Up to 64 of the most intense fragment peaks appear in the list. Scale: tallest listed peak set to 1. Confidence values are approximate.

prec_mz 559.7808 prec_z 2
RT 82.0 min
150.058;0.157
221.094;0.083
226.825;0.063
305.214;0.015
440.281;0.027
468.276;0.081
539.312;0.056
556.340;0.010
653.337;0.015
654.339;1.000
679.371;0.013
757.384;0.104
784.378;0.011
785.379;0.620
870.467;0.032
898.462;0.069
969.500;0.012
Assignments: 150.06 (y1) | 221.09 (y2) | 468.28 (b1) | 539.31 (b2) | 654.34 (b3) | 785.38 (b4) | 898.46 (b5) | 969.50 (b6) | 440.28 (a1) | 757.38 (a4) | 870.47 (a5) | 305.21 (tag ion)
Ranking: {"(tmtpro)-YADMLAM": "99%"}
Chemical formula: C43[13C]7H80N8[15N]2O14S2
Share of listed intensity explained: 95%
Cleavages seen: 6 of 6
Order not fixed by the main ion series: none

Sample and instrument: Protein digestion was performed with trypsin. Acquisition was done on Orbitrap Fusion Lumos.